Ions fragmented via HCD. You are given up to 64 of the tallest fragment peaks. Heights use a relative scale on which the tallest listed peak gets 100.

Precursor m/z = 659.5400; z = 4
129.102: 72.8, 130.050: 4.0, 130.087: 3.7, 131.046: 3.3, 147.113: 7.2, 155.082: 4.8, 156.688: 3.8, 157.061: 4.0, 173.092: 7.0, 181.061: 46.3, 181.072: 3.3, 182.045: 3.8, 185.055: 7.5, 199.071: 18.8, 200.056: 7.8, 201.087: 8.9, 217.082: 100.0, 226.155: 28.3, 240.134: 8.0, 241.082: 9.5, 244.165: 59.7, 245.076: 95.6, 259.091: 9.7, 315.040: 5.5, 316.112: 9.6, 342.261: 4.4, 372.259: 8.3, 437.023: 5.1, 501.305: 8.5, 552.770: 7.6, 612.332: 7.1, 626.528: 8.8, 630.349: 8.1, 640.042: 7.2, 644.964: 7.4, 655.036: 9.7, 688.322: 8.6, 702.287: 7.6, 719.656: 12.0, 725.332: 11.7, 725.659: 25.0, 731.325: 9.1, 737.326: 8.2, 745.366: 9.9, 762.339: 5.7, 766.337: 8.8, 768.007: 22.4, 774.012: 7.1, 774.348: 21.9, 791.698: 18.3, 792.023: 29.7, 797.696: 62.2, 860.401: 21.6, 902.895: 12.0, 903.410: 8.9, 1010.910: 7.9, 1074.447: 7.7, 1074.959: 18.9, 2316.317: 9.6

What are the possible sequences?
DEAEEEKGEKEEEDKDDEEKPK
Probability: 0.99

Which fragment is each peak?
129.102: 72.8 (y1-H2O+), 130.050: 4.0 (?), 130.087: 3.7 (y1-NH3+), 131.046: 3.3 (?), 147.113: 7.2 (y1+), 155.082: 4.8 (?), 156.688: 3.8 (?), 157.061: 4.0 (?), 173.092: 7.0 (int. EA-CO), 181.061: 46.3 (?), 181.072: 3.3 (?), 182.045: 3.8 (?), 185.055: 7.5 (?), 199.071: 18.8 (?), 200.056: 7.8 (?), 201.087: 8.9 (int. EA), 217.082: 100.0 (a2+), 226.155: 28.3 (y2-H2O+), 240.134: 8.0 (?), 241.082: 9.5 (int. EE-H2O), 244.165: 59.7 (y2+), 245.076: 95.6 (b2+), 259.091: 9.7 (int. EE), 315.040: 5.5 (?), 316.112: 9.6 (b3+), 342.261: 4.4 (?), 372.259: 8.3 (y3+), 437.023: 5.1 (?), 501.305: 8.5 (y4+), 552.770: 7.6 (?), 612.332: 7.1 (y5-H2O+), 626.528: 8.8 (?), 630.349: 8.1 (y5+), 640.042: 7.2 (?), 644.964: 7.4 (y16+++), 655.036: 9.7 (parent-H2O++++), 688.322: 8.6 (?), 702.287: 7.6 (b12++), 719.656: 12.0 (?), 725.332: 11.7 (?), 725.659: 25.0 (?), 731.325: 9.1 (?), 737.326: 8.2 (y12-NH3++), 745.366: 9.9 (y6+), 762.339: 5.7 (?), 766.337: 8.8 (?), 768.007: 22.4 (?), 774.012: 7.1 (y19+++), 774.348: 21.9 (?), 791.698: 18.3 (?), 792.023: 29.7 (?), 797.696: 62.2 (y20+++), 860.401: 21.6 (y7+), 902.895: 12.0 (y15++), 903.410: 8.9 (?), 1010.910: 7.9 (?), 1074.447: 7.7 (?), 1074.959: 18.9 (?), 2316.317: 9.6 (?)

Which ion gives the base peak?
mz=217.082; ion=a2+; description=the first 2 residues (DE), charge 1+, minus CO

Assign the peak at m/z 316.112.
m/z 316.112: b3+, the first 3 residues (DEA), charge 1+.